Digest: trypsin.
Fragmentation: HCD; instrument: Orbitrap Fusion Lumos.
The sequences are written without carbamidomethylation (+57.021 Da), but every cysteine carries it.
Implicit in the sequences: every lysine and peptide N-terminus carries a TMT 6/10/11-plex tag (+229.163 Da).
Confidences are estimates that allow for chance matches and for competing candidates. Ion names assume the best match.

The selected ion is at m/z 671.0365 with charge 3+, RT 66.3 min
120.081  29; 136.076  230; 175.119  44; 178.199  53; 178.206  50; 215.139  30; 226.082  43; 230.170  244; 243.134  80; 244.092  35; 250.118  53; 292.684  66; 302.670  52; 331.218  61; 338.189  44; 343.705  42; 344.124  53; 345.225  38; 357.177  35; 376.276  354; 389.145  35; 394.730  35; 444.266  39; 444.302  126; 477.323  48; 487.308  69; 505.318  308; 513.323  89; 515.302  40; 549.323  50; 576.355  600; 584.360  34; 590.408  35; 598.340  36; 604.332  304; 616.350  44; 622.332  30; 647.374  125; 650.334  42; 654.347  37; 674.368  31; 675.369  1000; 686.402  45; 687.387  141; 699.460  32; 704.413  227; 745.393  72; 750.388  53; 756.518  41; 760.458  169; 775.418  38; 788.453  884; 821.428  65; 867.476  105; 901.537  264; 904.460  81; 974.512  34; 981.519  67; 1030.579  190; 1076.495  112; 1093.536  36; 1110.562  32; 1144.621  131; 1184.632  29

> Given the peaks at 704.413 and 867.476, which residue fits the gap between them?
The gap amounts to 163.063; the matching residue is tyrosine (Y) at residue mass 163.063.

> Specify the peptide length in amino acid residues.
13 residues in total.

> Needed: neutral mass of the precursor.
2010.088 Da, found by subtracting 1.00728 from the m/z and multiplying the difference by 3.

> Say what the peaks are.
y1 +K	376.276
y2 +E	505.318
y3 +A	576.355
y4 +Q	704.413
y5 +Y	867.476
y6 +N	981.519
y7 +E	1110.562
b1 +T	331.218
b2 +I	444.302
b3 +C	604.332
b4 +A	675.369
b5 +I	788.453
b6 +L	901.537
b7 +E	1030.579
b8 +N	1144.621
y2-H2O	487.308
y4-H2O	686.402
y4-NH3	687.387
y4-H2O++	343.705
y7-NH3	1093.536
a4	647.374
a5	760.458
int(LE-CO)	215.139
int(EN-H2O)	226.082
int(LE)	243.134
int(EN)	244.092
int(LEN)	357.177
Y immonium	136.076
tag ion	230.170

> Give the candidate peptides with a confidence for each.
TICAILENYQAEK
ID confidence: 99%
Another precursor seems to contribute: TFAPEEISAM[Oxidation]VLTK/3 at m/z 671.04, with y2 477.323, b3 549.323, y3 590.408, b5 775.418, b6 904.460